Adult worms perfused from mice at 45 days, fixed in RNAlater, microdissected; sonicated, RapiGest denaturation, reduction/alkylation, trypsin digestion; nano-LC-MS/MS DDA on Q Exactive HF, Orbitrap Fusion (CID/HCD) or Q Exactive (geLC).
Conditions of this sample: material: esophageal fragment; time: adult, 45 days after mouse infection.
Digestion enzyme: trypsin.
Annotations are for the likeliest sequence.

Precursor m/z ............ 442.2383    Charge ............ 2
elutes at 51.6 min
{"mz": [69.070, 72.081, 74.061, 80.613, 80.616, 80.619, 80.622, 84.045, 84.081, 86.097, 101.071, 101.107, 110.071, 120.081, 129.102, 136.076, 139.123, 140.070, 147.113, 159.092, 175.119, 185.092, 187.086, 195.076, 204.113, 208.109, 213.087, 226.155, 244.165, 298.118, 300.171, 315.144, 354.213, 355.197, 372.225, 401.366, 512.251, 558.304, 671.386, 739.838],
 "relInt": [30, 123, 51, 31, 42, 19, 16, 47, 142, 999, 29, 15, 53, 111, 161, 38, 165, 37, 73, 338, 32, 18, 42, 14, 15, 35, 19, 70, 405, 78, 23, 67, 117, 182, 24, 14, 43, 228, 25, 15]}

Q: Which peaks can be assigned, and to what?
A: y1 (147.113), y2 (244.165), y3 (372.225), y4 (558.304), y5 (671.386), b2 (213.087), b4 (512.251), y1-H2O (129.102), y2-H2O (226.155), y3-H2O (354.213), y3-NH3 (355.197), b2-H2O (195.076), a1 (84.045), a2 (185.092), IW internal (300.171), WQ internal (315.144), T immonium (74.061), K-NH3 immonium (84.081), L/I immonium (86.097), Q immonium (101.071), K immonium (101.107), W immonium (159.092)

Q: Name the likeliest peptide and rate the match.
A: (pyro)-QTIWQPK, 99%

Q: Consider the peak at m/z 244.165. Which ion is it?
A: That's y2 at m/z 244.165, in other words the last 2 residues (PK), charge 1+.

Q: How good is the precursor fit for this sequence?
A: Taking 442.2373 as the calculated m/z, the error equals +2.4 ppm.

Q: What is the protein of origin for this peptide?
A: Putative pdz and lim domain protein (G4VPH8), residues 124 to 130.

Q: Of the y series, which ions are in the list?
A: y1, y2, y3, y4 and y5.